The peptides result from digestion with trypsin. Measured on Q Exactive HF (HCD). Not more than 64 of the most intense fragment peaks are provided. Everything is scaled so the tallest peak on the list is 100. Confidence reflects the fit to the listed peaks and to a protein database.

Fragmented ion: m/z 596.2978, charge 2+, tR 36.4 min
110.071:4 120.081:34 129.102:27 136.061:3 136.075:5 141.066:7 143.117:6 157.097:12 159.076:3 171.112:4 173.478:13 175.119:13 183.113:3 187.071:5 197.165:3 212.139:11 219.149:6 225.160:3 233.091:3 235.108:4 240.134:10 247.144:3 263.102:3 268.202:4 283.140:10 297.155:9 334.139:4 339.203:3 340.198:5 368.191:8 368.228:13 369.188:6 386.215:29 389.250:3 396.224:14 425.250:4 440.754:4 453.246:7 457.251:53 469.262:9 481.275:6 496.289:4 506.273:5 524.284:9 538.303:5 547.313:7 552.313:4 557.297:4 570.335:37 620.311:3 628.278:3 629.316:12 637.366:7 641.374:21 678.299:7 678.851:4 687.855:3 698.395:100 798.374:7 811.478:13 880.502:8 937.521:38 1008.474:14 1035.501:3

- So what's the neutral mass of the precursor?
  That works out to 1190.581 Da: (m/z − 1.00728) × 2.

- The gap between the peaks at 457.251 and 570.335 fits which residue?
  The difference is 113.084, which corresponds to leucine or isoleucine (L/I), residue mass 113.084.

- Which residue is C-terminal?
  R (arginine).

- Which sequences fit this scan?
  #1 GVGS(+79.97)LGAIAPNR (very high)

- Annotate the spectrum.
  m/z 698.40: y(7)
m/z 457.25: y(4)
m/z 937.52: y(10)-H3PO4
m/z 570.34: y(5)
m/z 386.22: y(3)
m/z 129.10: a(2)
m/z 641.37: y(6)
m/z 396.22: b(5)-H3PO4
m/z 811.48: y(8)
m/z 175.12: y(1)
m/z 157.10: b(2)
m/z 283.14: b(4)-H3PO4
m/z 469.26: y(10)-H3PO4++
m/z 524.28: b(7)-H3PO4
m/z 880.50: y(9)-H3PO4
m/z 637.37: b(8)-H3PO4
m/z 453.25: b(6)-H3PO4
m/z 547.31: precursor-H3PO4++
m/z 369.19: y(3)-NH3
m/z 143.12: int(LG-CO)
m/z 171.11: int(LG)
m/z 440.75: y(9)-H3PO4++
m/z 1035.50: y(10)

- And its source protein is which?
  Large ribosomal subunit protein uL3 (rplC, T0D820), residues 141 to 152.

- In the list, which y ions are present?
  y1, y3, y4, y5, y6, y7, y8 and y10.

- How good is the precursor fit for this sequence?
  Theoretical m/z = 596.2977, thus error = +0.1 ppm.

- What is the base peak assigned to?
  Identity of m/z 698.395: y(7) - the last 7 residues (GAIAPNR), charge 1+.